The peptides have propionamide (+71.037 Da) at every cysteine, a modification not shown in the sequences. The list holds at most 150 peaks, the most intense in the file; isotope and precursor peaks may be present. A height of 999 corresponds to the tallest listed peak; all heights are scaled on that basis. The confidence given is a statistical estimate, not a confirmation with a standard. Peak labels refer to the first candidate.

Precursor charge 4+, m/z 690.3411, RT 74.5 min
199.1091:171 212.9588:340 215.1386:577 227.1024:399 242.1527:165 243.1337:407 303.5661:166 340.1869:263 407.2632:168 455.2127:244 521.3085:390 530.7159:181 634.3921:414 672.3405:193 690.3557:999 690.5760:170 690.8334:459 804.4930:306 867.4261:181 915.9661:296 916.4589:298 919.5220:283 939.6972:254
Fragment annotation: y3 +FIK at 407.2632, y4 +N at 521.3085, y5 +I at 634.3921, y7 +GL at 804.4930, y8 +N[Deamidated] at 919.5220, y17²⁺ at 915.9661, b2 +IE at 243.1337, b3 +P at 340.1869, a2 at 215.1386, EP-CO internal at 199.1091, EP internal at 227.1024, PELD internal at 455.2127
Putative peptide: IEPELDGSSPVTSHDSSTN[Deamidated]GLINFIK
Certainty: very likely, 90%
Mods: deamidation on N19
Elemental formula: C119H188N30O45
Monoisotopic mass: 2757.3345 Da
Error: +0.3 ppm
Intensity explained: 53%
Bonds covered: 8 of 25
Protein match: Glucose-6-phosphate isomerase (GPI, Q3ZBD7)
Position in protein: 525-550
Order taken from the database: I1-E2, E4-S9, P10-T18, G20-L21, F24-K26

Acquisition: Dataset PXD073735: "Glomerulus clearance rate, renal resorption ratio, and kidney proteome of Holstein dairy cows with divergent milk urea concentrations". Species of origin: Bos taurus. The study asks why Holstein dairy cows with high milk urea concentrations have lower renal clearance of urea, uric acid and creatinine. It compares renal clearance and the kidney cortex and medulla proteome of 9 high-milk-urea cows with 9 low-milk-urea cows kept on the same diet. Sample details: strain: German Holstein; material: kidney cortex and medulla; medium: total mixed ration, 15% crude protein. The peptides come from proteins digested with trypsin. Instrument of acquisition: Q Exactive HF.